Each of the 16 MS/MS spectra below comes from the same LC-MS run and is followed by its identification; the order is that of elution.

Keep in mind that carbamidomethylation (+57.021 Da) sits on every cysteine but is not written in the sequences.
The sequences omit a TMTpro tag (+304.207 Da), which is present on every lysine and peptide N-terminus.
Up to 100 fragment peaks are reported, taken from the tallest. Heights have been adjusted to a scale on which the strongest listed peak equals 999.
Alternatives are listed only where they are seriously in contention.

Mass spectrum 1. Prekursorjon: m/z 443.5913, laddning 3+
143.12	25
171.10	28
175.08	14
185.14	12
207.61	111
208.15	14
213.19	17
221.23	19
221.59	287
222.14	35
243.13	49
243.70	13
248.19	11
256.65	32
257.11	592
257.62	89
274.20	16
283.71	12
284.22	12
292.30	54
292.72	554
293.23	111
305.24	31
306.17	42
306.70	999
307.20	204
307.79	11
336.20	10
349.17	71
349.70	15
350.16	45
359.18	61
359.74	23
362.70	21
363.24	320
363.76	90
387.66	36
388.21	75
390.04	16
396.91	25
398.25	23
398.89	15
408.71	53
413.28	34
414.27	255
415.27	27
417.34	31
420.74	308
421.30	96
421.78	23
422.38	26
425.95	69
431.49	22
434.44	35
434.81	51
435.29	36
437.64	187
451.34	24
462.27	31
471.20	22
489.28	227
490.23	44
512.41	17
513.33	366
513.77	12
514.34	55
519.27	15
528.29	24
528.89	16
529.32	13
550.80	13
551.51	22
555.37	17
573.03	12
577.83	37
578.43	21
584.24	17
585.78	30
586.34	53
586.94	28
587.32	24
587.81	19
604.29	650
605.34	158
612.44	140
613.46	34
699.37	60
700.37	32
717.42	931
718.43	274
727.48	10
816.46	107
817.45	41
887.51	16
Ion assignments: 388.21 y3; 489.28 y4; 604.29 y5; 717.42 y6; 359.18 y6++; 816.46 y7; 408.71 y7++; 887.51 y8; 221.59 b1++; 513.33 b2; 257.11 b2++; 612.44 b3; 306.70 b3++; 363.24 b4++; 420.74 b5++; 528.29 b7++; 577.83 b8++; 586.34 y5-H2O; 414.27 a1; 437.64 parent-H2O+++; 490.23 y4 isotope; 605.34 y5 isotope; 613.46 b3 isotope; 718.43 y6 isotope; 817.45 y7 isotope
Putative IDs:
  HAVLDTNVR (very high)

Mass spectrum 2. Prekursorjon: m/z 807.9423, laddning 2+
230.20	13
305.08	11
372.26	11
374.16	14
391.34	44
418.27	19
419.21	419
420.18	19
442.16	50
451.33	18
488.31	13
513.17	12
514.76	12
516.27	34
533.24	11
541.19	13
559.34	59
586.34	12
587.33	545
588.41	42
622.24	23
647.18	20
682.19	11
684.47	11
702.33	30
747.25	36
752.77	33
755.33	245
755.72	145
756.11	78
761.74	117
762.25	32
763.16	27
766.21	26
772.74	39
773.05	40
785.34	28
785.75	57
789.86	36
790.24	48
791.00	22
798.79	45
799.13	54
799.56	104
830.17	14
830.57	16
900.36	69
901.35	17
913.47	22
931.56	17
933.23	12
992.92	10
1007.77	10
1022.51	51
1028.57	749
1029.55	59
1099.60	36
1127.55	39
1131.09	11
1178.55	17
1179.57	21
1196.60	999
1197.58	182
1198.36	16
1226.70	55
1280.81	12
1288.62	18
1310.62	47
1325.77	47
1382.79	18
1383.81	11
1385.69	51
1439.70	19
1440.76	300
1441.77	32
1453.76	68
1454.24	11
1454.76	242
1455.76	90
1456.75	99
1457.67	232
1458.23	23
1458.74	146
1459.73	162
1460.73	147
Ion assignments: 702.33 y6; 1028.57 y9; 1196.60 y11; 419.21 b1; 516.27 b2; 785.34 b5; 1127.55 b8; 1226.70 b9; 1325.77 b10; 1440.76 b11; 1179.57 y11-NH3; 391.34 a1; 559.34 a3; 587.33 y5 or b3; 799.13 parent-H2O++; 420.18 b1 isotope; 1029.55 y9 isotope; 1197.58 y11 isotope; 1441.77 b11 isotope
Putative IDs:
  NPAPTQDVVVDR (very high)

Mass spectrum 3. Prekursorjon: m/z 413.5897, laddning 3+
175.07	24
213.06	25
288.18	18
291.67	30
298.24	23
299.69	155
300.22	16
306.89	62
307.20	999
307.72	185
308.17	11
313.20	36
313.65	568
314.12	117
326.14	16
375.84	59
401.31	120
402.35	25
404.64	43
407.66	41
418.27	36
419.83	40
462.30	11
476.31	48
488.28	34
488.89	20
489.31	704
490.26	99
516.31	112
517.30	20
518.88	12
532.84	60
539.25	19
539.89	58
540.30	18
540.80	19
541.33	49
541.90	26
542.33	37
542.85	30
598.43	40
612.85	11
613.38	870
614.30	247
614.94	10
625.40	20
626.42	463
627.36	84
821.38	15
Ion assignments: 175.07 y1; 401.31 y3; 516.31 y4; 613.38 y5; 307.20 y5++; 375.84 y6++; 418.27 b1; 489.31 b2; 626.42 b3; 313.65 b3++; 419.83 b5++; 476.31 b6++; 532.84 b7++; 298.24 y5-H2O++; 598.43 a3; 402.35 y3 isotope; 490.26 b2 isotope; 517.30 y4 isotope; 614.30 y5 isotope; 627.36 b3 isotope
Putative IDs:
  IAHPDLLR (very high)

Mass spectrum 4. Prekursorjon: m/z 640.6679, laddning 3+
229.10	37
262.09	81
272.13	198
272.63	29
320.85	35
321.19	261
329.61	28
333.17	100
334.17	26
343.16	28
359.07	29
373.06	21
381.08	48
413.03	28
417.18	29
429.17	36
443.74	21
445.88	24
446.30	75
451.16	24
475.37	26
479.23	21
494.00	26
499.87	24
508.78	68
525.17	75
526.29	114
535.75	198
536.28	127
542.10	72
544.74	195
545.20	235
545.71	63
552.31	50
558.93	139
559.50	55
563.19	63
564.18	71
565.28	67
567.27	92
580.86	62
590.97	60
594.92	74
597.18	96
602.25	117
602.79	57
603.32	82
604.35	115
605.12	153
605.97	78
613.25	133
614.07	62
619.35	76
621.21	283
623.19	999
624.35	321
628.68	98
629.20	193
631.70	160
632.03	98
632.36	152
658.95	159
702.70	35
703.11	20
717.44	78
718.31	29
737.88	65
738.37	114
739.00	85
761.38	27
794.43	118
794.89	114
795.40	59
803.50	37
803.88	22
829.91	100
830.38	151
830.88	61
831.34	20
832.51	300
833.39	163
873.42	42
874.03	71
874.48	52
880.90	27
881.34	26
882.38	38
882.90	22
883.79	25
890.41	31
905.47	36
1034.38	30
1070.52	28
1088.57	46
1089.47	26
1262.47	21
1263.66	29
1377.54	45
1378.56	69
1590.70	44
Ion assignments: 262.09 y2; 333.17 y3; 446.30 y4; 890.41 y8; 445.88 y8++; 1088.57 y10; 545.20 y10++; 602.25 y11++; 658.95 y12++; 475.37 b2; 604.35 b3; 717.44 b4; 832.51 b5; 737.88 b11++; 794.43 b12++; 830.38 b13++; 535.75 y10-H2O++; 718.31 b4 isotope; 833.39 b5 isotope; 1089.47 y10 isotope
Putative IDs:
  AVELDPTDEEALASR (very high)

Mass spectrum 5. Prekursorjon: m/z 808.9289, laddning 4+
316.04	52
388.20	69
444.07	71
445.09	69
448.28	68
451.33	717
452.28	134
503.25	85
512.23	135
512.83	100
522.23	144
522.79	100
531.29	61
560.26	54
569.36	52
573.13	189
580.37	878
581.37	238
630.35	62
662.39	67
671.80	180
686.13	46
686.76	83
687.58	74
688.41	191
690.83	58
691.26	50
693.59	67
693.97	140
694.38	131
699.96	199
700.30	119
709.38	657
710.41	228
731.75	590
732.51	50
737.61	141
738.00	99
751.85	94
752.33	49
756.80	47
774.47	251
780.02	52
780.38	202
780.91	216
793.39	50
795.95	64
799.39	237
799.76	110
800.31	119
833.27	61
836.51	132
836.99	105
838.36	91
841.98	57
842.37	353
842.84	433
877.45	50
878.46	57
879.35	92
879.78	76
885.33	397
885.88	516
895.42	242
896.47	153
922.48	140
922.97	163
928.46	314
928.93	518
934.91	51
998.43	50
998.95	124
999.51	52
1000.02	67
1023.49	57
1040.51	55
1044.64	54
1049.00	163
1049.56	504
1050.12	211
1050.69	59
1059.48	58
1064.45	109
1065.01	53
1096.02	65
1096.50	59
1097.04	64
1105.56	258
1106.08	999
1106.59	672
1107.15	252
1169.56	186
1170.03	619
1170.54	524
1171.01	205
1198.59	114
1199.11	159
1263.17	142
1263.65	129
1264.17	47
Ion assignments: 451.33 y1; 580.37 y2; 709.38 y3; 838.36 y4; 895.42 y5; 448.28 y5++; 1023.49 y6; 512.23 y6++; 560.26 b3; 688.41 b4; 998.95 b15++; 1049.00 b16++; 1106.08 b17++; 1170.03 b18++; 1198.59 b19++; 877.45 y5-H2O; 878.46 y5-NH3; 799.39 b5-NH3; 751.85 y10++ or b11++; 452.28 y1 isotope; 581.37 y2 isotope; 710.41 y3 isotope; 896.47 y5 isotope
Putative IDs:
  AALQQQVTDLETQHQTLQGEEEK (very high)

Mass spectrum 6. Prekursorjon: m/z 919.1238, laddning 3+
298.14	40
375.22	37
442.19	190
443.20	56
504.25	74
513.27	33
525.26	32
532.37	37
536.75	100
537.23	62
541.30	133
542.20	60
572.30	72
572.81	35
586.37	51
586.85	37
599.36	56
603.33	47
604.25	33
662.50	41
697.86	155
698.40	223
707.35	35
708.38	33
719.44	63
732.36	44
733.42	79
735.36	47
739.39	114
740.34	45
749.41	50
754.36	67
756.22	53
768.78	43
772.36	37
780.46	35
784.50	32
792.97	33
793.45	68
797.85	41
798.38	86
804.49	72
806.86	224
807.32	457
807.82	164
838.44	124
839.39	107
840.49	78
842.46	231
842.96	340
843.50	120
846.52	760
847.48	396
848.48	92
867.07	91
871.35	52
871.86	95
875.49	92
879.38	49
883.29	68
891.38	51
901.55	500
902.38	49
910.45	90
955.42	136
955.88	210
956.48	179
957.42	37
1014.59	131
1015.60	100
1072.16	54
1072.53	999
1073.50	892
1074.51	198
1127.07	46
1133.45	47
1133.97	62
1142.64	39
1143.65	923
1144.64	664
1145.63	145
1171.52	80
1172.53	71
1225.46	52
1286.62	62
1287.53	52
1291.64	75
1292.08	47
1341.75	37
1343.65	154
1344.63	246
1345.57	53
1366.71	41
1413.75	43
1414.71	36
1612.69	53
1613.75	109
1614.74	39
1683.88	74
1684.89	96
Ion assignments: 375.22 y3; 504.25 y4; 603.33 y5; 732.36 y6; 1072.53 y9; 536.75 y9++; 1171.52 y10; 1286.62 y11; 1343.65 y12; 1612.69 y15; 807.32 y15++; 871.86 y16++; 955.88 y18++; 1133.97 y21++; 733.42 b4; 846.52 b5; 1014.59 b7; 1143.65 b8; 1341.75 b10; 792.97 b13++; 1683.88 b14; 749.41 y14-H2O++; 697.86 b11-H2O++; 842.46 b14++ or y7-H2O; 847.48 b5 isotope; 1015.60 b7 isotope; 1144.64 b8 isotope; 1172.53 y10 isotope; 1287.53 y11 isotope; 1684.89 b14 isotope
Putative IDs:
  IADELPAEPTAGDVPDQEVEEAR (very high)

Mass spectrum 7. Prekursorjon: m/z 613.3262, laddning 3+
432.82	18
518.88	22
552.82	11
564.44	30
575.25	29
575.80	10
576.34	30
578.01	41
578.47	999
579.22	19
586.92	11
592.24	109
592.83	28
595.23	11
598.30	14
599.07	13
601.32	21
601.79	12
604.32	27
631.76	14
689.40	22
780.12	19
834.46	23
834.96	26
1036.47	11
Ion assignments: 576.34 y5; 689.40 y6; 564.44 b3; 1036.47 b8; 518.88 b8++; 575.25 b9++
Putative IDs:
  SATDNAGDLINSLSR (high)

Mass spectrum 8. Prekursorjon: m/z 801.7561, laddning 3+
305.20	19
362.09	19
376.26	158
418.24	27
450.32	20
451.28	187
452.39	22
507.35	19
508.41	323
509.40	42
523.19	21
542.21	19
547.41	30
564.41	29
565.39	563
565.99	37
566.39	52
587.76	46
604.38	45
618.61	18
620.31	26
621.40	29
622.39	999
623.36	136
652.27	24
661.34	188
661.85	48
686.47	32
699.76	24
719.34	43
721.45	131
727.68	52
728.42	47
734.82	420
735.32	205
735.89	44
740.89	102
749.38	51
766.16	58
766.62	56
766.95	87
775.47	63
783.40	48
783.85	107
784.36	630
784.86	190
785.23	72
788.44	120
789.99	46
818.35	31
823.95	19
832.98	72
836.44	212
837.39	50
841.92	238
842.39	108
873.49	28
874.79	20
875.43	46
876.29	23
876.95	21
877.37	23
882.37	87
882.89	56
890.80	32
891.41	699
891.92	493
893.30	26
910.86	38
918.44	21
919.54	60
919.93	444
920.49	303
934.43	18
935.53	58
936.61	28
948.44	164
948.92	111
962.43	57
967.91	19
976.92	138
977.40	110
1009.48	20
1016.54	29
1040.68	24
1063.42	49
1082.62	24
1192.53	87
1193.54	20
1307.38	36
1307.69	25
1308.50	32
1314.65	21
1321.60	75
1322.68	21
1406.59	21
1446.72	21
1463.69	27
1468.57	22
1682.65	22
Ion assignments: 451.28 y1; 508.41 y2; 565.39 y3; 622.39 y4; 721.45 y5; 836.44 y6; 935.53 y7; 1082.62 y8; 376.26 b1; 788.44 b5; 875.43 b6; 962.43 b7; 1192.53 b9; 1321.60 b10; 661.34 b10++; 734.82 b11++; 784.36 b12++; 841.92 b13++; 891.41 b14++; 919.93 b15++; 948.44 b16++; 976.92 b17++; 547.41 y3-H2O; 604.38 y4-H2O; 587.76 b9-H2O++; 882.37 b14-H2O++; 452.39 y1 isotope; 509.40 y2 isotope; 623.36 y4 isotope; 837.39 y6 isotope; 876.29 b6 isotope; 936.61 y7 isotope; 1193.54 b9 isotope
Putative IDs:
  APDSLSSTEEFVDVGGGK (very high)

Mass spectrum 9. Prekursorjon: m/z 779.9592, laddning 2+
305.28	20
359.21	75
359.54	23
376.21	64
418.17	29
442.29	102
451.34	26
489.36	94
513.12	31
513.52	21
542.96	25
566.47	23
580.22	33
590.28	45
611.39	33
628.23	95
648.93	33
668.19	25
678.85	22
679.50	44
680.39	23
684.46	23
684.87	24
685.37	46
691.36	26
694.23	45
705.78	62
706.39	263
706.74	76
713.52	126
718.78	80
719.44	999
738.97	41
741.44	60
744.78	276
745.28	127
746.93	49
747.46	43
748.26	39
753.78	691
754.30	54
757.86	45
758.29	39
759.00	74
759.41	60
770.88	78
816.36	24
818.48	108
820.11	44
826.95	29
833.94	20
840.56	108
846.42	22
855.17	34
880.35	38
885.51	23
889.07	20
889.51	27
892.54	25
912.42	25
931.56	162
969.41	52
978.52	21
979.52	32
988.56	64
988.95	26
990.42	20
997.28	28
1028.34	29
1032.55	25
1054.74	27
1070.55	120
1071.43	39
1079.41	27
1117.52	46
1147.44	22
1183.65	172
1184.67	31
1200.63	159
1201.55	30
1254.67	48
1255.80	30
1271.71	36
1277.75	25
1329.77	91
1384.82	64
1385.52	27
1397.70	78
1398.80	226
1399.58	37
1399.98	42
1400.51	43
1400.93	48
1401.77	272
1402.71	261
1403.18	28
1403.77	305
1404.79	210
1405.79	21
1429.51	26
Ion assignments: 359.21 y3; 628.23 y6; 741.44 y7; 840.56 y8; 1070.55 y10; 1183.65 y11; 376.21 b1; 489.36 b2; 590.28 b3; 719.44 b4; 818.48 b5; 931.56 b6; 988.56 b7; 1200.63 b9; 1271.71 b10; 1384.82 b11; 611.39 y6-NH3; 691.36 a4; 1071.43 y10 isotope; 1184.67 y11 isotope; 1201.55 b9 isotope
Putative IDs:
  ALTEVLGPDALR (very high)

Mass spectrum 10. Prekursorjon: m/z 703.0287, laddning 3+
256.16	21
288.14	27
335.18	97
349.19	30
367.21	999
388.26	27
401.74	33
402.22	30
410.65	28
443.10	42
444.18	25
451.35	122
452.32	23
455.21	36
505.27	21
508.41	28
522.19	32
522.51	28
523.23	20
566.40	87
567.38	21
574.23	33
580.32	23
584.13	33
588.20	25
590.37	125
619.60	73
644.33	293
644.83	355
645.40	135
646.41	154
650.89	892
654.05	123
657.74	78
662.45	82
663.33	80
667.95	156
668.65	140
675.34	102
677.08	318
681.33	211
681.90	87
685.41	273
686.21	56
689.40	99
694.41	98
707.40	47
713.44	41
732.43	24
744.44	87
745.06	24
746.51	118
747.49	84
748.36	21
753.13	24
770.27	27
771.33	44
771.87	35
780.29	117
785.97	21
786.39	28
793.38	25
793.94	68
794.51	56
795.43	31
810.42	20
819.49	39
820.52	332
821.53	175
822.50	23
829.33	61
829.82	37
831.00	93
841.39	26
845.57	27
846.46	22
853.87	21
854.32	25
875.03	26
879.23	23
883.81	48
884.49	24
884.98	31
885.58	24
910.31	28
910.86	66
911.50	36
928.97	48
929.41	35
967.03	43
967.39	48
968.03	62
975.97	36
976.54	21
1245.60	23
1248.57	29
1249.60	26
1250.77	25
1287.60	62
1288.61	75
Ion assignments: 288.14 y2; 746.51 y6; 845.57 y7; 1287.60 y11; 644.33 y11++; 744.44 y13++; 505.27 b2; 707.40 b4; 820.52 b5; 681.33 b10++; 689.40 b4-H2O; 821.53 b5 isotope
Putative IDs:
  SLDSLPDDDVTDELLR (high)

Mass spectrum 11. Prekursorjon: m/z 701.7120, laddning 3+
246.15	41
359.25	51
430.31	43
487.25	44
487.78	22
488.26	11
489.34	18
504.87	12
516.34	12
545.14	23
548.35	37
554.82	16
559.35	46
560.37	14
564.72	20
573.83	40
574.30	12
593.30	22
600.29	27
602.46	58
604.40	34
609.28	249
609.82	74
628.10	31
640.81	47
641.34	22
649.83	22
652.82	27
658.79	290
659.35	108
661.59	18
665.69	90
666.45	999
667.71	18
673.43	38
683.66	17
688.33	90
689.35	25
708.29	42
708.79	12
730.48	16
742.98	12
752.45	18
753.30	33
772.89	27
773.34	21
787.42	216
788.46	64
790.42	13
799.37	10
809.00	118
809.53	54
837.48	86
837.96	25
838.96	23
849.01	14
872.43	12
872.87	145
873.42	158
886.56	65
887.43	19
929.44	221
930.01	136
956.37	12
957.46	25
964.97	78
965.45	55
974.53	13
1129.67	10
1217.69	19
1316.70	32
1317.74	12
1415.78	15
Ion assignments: 246.15 y2; 359.25 y3; 430.31 y4; 559.35 y5; 688.33 y6; 787.42 y7; 886.56 y8; 489.34 b2; 602.46 b3; 673.43 b4; 730.48 b5; 974.53 b7; 573.83 b9++; 1217.69 b10; 609.28 b10++; 1316.70 b11; 658.79 b11++; 1415.78 b12; 772.89 b13++; 837.48 b14++; 873.42 b15++; 929.44 b16++; 964.97 b17++; 649.83 b11-H2O++; 560.37 y5 isotope; 689.35 y6 isotope; 788.46 y7 isotope; 887.43 y8 isotope; 1317.74 b11 isotope
Putative IDs:
  ALIAGDEGDAVVEEALAR (high)

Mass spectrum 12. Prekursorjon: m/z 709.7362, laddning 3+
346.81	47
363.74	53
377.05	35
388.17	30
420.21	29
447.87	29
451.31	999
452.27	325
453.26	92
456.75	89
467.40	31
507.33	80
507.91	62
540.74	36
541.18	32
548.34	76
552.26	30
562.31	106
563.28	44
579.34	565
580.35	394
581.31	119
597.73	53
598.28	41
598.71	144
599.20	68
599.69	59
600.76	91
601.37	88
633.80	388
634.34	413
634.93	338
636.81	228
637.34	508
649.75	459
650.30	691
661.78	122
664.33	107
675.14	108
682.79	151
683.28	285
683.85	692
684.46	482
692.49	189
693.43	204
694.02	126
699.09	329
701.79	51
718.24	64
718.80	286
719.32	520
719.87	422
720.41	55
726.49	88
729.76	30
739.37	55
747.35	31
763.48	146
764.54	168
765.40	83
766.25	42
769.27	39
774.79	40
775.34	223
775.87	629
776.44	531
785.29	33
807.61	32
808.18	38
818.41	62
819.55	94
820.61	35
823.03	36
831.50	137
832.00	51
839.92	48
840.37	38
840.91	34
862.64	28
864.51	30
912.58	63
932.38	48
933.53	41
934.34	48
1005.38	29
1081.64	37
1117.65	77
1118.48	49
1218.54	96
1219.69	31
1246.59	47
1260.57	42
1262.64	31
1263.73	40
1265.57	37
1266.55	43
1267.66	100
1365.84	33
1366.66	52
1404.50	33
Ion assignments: 451.31 y1; 579.34 y2; 692.49 y3; 763.48 y4; 862.64 y5; 598.71 y8++; 420.21 b1; 818.41 b5; 932.38 b7; 1265.57 b10; 633.80 b10++; 683.28 b11++; 718.80 b12++; 775.34 b13++; 562.31 a3 or y2-NH3; 452.27 y1 isotope
Putative IDs:
  DIGDLGGFDAVALQK (high)

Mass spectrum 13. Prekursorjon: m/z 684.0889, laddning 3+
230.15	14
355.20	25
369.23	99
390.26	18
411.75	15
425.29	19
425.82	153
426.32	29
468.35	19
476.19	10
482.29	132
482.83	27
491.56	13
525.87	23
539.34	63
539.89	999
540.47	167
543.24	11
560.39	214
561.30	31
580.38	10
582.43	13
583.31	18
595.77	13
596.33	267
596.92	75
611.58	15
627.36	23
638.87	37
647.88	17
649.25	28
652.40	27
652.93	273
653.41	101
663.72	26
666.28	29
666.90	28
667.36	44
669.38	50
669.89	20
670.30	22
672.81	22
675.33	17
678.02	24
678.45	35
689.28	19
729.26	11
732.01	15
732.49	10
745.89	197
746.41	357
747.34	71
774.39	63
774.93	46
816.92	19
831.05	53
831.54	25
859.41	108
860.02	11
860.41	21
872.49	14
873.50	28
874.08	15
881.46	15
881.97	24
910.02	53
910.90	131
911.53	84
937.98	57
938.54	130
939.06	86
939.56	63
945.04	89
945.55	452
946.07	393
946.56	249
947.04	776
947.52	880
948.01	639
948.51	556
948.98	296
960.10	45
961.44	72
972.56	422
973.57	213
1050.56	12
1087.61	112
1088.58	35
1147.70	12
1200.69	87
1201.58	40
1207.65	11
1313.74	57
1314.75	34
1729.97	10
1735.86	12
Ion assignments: 390.26 y3; 560.39 y5; 746.41 y7; 859.41 y8; 972.56 y9; 1087.61 y10; 1200.69 y11; 1313.74 y12; 369.23 b1++; 425.82 b2++; 482.29 b3++; 539.89 b4++; 596.33 b5++; 652.93 b6++; 745.89 b8++; 774.39 b9++; 831.05 b10++; 938.54 b12++; 561.30 y5 isotope; 747.34 y7 isotope; 973.57 y9 isotope; 1088.58 y10 isotope; 1201.58 y11 isotope; 1314.75 y12 isotope
Putative IDs:
  KILDLIGEGLTNR (very high)

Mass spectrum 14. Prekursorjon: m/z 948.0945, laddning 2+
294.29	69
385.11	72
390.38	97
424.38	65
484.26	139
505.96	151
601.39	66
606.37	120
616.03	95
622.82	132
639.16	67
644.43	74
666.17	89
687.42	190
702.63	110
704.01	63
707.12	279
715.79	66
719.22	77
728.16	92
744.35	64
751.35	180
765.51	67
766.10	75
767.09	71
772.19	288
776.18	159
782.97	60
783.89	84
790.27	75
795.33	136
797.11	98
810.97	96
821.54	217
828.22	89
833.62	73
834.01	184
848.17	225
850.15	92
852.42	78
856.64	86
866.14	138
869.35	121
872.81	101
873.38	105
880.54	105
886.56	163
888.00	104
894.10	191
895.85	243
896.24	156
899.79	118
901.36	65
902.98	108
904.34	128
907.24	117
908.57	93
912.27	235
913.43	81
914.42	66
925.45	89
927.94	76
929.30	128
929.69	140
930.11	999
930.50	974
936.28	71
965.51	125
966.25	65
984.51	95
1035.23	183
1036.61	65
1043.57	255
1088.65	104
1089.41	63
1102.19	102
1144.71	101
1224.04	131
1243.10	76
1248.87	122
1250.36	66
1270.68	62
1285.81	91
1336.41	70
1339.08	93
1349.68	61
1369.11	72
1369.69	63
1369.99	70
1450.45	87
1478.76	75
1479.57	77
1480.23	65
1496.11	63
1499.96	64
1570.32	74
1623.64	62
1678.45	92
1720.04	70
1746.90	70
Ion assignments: 751.35 y5; 852.42 y6; 965.51 y7; 1036.61 y8; 1248.87 y10; 1349.68 y11; 930.11 b7; 1043.57 b8; 1144.71 b9; 1270.68 b11-H2O; 1369.69 b12-H2O; 390.38 a1
Putative IDs:
  LGATLVALTGSVGK (high)

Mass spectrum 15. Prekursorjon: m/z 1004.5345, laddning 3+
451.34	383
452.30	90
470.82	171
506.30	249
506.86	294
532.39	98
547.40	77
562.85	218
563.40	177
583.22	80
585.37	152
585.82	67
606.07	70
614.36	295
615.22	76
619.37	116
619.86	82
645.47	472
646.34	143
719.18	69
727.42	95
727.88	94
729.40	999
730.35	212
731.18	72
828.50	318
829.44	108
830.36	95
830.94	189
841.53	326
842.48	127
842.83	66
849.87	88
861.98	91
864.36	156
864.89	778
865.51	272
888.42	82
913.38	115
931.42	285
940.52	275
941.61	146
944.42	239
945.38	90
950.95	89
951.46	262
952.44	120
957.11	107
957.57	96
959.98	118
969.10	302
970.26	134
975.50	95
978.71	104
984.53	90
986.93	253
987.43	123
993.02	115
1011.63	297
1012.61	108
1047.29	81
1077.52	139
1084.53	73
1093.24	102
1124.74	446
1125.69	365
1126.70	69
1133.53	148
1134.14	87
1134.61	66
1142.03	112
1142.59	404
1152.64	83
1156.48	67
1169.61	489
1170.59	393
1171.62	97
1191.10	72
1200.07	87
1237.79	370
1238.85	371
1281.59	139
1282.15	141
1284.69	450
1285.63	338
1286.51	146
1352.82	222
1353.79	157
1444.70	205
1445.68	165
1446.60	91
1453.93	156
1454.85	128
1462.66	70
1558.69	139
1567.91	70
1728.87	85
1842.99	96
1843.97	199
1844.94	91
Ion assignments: 451.34 y1; 614.36 y2; 729.40 y3; 828.50 y4; 957.57 y5; 1169.61 y7; 585.37 y7++; 1284.69 y8; 1444.70 y9; 1558.69 y10; 944.42 y13++; 532.39 b2; 645.47 b3; 841.53 b5; 1011.63 b7; 1124.74 b8; 1237.79 b9; 1352.82 b10; 1453.93 b11; 727.42 b11++; 1567.91 b12; 864.89 b13++; 1842.99 b14; 1142.59 b18++; 1200.07 b19++; 1281.59 b20++; 940.52 b6 or y5-NH3; 452.30 y1 isotope; 615.22 y2 isotope; 646.34 b3 isotope; 730.35 y3 isotope; 829.44 y4 isotope; 842.48 b5 isotope; 1012.61 b7 isotope; 1125.69 b8 isotope; 1170.59 y7 isotope; 1285.63 y8 isotope; 1353.79 b10 isotope; 1445.68 y9 isotope; 1454.85 b11 isotope
Putative IDs:
  LNIPVVAILDTNCDPDEVDYK (very high)

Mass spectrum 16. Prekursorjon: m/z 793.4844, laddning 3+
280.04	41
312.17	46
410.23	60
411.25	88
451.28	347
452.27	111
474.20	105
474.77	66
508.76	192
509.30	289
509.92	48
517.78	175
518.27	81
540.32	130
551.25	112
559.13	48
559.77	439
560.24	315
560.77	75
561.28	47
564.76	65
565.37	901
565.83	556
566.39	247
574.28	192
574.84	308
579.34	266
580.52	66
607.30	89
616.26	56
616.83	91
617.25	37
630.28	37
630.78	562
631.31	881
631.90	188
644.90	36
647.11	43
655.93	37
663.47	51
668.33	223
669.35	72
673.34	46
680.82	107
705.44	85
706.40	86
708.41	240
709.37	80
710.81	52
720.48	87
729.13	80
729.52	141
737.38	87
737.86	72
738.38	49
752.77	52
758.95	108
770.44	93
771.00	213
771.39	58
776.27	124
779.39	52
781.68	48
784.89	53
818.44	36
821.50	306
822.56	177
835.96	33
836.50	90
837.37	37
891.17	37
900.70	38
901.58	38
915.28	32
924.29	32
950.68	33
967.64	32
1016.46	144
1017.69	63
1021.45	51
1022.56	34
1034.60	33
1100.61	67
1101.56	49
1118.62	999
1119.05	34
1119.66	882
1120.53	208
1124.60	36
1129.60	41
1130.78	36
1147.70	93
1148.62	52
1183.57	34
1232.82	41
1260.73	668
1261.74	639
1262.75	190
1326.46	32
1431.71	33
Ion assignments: 451.28 y1; 579.34 y2; 708.41 y3; 821.50 y4; 411.25 y4++; 1118.62 y7; 559.77 y7++; 616.83 y8++; 705.44 b4; 818.44 b5; 1034.60 b7; 517.78 b7++; 1147.70 b8; 574.84 b8++; 1260.73 b9; 631.31 b9++; 779.39 b12++; 836.50 b13++; 900.70 b14++; 1100.61 y7-H2O; 607.30 y8-H2O++; 1016.46 b7-H2O; 1129.60 b8-H2O; 565.37 b8-H2O++; 770.44 b12-H2O++; 452.27 y1 isotope; 580.52 y2 isotope; 709.37 y3 isotope; 822.56 y4 isotope; 1101.56 y7-H2O isotope; 1130.78 b8-H2O isotope; 1148.62 b8 isotope; 1261.74 b9 isotope
Putative IDs:
  TSLVLESLIPSILEQK (very high)

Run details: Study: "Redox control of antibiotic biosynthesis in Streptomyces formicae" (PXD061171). The sample under study is from Streptomyces formicae. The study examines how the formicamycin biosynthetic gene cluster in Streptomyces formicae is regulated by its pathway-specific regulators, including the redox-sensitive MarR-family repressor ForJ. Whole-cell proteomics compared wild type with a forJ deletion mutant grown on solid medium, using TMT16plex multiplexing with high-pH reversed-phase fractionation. Sample details: material: whole-cell biomass; medium: SFM agar; time: 5 days growth. Proteins were digested with trypsin. Tandem mass spectra were obtained on Orbitrap Eclipse by means of CID fragmentation. Fragments were measured at unit resolution, so match them within 0.5 m/z.